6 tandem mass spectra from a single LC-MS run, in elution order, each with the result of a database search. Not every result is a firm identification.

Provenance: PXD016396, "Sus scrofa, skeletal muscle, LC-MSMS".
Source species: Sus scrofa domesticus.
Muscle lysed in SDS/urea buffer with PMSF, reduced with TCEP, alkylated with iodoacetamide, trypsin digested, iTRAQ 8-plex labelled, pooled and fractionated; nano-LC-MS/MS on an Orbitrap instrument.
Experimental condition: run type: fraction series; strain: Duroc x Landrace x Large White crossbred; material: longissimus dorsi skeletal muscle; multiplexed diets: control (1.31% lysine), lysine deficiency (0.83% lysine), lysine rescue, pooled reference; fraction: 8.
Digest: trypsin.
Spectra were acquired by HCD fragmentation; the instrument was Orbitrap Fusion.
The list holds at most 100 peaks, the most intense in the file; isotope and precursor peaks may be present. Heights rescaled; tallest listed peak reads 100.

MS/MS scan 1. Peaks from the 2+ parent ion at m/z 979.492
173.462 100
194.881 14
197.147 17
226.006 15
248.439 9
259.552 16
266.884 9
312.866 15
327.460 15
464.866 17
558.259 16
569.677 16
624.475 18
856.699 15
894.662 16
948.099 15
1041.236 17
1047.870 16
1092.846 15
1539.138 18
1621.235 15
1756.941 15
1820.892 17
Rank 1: no reliable match

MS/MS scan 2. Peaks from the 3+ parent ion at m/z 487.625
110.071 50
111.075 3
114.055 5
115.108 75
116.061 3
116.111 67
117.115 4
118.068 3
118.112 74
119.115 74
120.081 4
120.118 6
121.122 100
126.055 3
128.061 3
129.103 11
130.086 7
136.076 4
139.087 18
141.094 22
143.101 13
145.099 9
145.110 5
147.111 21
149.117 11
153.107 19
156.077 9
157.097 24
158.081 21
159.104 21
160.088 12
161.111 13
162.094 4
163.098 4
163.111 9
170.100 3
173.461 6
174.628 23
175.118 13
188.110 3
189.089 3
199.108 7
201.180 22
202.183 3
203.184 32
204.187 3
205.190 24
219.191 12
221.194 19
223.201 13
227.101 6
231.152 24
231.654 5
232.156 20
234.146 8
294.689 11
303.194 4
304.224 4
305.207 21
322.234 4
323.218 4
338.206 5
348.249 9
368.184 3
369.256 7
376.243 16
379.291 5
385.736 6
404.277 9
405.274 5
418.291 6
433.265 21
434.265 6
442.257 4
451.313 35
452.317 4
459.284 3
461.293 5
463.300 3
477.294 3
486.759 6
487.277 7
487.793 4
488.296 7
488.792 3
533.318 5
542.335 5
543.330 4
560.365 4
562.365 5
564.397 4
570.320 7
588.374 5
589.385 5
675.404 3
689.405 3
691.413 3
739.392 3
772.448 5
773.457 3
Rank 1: [iTRAQ8plex]-QHPETLK[iTRAQ8plex]
Assignment confidence: tentative
Other possibilities: none in contention
Peaks accounted for:
110.071 → immonium H
111.075 → immonium H isotope
115.108 → reporter ion
116.111 → reporter ion
117.115 → reporter ion
118.112 → reporter ion
119.115 → reporter ion
120.118 → reporter ion
121.122 → reporter ion
305.207 → tag ion
405.274 → a1
433.265 → b1
434.265 → b1 isotope
451.313 → y1
452.317 → y1 isotope
542.335 → a2
564.397 → y2
570.320 → b2

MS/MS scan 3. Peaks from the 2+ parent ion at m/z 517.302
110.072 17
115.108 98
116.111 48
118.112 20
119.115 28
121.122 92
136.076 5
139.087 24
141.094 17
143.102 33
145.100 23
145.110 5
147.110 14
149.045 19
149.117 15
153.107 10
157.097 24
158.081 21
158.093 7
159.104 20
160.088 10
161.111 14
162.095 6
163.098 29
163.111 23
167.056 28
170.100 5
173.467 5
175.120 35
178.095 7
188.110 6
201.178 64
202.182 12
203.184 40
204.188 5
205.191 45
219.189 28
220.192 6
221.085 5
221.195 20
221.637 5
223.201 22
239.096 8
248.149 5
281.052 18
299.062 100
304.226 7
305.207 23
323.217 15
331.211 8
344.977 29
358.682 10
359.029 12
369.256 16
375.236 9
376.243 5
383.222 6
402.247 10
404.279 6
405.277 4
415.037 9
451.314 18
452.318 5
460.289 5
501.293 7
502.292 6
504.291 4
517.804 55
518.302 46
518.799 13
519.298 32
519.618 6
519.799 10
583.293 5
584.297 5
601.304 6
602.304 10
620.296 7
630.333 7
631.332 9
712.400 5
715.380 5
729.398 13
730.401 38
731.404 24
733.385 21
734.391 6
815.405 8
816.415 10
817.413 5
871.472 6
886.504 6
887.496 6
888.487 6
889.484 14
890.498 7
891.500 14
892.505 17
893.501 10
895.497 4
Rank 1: not identified

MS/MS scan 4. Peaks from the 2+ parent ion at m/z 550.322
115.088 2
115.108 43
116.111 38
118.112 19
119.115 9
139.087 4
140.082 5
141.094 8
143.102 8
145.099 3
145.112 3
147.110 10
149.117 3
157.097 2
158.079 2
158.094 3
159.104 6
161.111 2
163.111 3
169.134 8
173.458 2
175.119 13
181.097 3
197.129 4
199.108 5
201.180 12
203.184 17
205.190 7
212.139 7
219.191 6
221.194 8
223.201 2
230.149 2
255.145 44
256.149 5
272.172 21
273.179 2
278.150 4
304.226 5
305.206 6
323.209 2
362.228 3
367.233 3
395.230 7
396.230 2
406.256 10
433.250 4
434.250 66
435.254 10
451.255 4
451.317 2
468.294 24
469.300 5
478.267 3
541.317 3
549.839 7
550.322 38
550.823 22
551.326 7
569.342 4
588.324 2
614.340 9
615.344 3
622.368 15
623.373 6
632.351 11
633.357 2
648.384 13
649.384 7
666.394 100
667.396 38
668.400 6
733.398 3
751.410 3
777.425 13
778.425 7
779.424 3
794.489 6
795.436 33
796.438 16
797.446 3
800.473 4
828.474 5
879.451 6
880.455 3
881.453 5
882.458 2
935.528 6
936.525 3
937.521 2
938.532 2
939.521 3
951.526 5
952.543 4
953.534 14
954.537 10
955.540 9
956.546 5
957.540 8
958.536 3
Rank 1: [iTRAQ8plex]-EPTPVPR
Assignment confidence: good
Other possibilities: none in contention
Elemental formula: C42[13C]7H82N13[15N]O14
Order not fixed by the main ion series: P4-V5
Peaks accounted for:
115.108 → reporter ion
116.111 → reporter ion
118.112 → reporter ion
119.115 → reporter ion
158.094 → y1-NH3
169.134 → int PV-CO
175.119 → y1
181.097 → int PT-H2O
197.129 → int PV
199.108 → int PT
255.145 → y2-NH3
256.149 → y2-NH3 isotope
272.172 → y2
395.230 → int PTPV
396.230 → int PTPV isotope
406.256 → a1
468.294 → y4
469.300 → y4 isotope
541.317 → precursor-H2O^2+
550.322 → precursor^2+
550.823 → precursor^2+ isotope
551.326 → precursor^2+ 2nd isotope
569.342 → y5
614.340 → b3-H2O
615.344 → b3-H2O isotope
632.351 → b3
633.357 → b3 isotope
648.384 → y6-H2O
649.384 → y6-H2O isotope
666.394 → y6
667.396 → y6 isotope
668.400 → y6 2nd isotope
828.474 → b5

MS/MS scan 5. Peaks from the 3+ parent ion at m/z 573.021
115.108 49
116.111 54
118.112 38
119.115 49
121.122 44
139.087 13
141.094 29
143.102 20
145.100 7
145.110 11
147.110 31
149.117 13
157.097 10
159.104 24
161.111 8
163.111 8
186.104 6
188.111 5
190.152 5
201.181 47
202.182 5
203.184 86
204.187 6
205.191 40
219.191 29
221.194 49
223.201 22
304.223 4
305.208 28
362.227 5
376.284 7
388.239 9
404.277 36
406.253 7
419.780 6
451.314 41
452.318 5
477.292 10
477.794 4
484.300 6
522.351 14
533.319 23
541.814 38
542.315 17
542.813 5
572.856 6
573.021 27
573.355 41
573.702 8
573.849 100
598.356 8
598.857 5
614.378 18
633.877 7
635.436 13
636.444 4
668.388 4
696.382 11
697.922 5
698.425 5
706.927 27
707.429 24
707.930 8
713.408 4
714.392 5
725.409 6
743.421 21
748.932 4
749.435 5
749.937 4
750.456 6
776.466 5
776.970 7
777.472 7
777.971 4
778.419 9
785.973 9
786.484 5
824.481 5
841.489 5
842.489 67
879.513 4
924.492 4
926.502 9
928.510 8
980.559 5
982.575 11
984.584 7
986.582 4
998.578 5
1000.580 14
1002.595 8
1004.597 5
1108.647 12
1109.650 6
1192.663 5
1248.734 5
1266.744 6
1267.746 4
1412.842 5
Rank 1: [iTRAQ8plex]-TK[iTRAQ8plex]EDLAK[iTRAQ8plex]
Assignment confidence: good
Other possibilities: none in contention
Elemental formula: C55[13C]21H133N18[15N]3O22
Order not fixed by the main ion series: none
Peaks accounted for:
115.108 → reporter ion
116.111 → reporter ion
118.112 → reporter ion
119.115 → reporter ion
121.122 → reporter ion
305.208 → tag ion
406.253 → b1
419.780 → b2^2+
451.314 → y1
452.318 → y1 isotope
484.300 → b3^2+
522.351 → y2
541.814 → b4^2+
542.315 → b4^2+ isotope
542.813 → b4^2+ 2nd isotope
573.021 → precursor^3+
573.355 → precursor^3+ isotope
598.356 → b5^2+
598.857 → b5^2+ isotope
633.877 → b6^2+
635.436 → y3
636.444 → y3 isotope
750.456 → y4
879.513 → y5
1248.734 → b6-H2O
1266.744 → b6
1267.746 → b6 isotope

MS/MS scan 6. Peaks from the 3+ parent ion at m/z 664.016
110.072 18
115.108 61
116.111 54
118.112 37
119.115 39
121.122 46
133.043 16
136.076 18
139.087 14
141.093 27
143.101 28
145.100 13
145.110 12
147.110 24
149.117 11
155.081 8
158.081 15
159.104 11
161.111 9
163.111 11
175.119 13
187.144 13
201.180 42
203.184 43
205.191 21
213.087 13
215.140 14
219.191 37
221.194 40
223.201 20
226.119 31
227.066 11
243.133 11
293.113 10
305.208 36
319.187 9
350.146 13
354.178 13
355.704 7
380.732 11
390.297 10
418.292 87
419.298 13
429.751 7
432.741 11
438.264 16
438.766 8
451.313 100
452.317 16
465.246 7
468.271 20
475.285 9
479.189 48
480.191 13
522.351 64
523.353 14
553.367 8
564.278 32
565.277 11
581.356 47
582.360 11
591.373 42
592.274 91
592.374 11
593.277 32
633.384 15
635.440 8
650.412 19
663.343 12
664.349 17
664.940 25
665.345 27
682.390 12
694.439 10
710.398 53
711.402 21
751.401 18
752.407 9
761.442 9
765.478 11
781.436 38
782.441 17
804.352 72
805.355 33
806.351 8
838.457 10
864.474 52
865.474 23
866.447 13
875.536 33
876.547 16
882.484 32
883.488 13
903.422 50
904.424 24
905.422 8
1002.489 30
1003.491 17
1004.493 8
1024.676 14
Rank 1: unidentified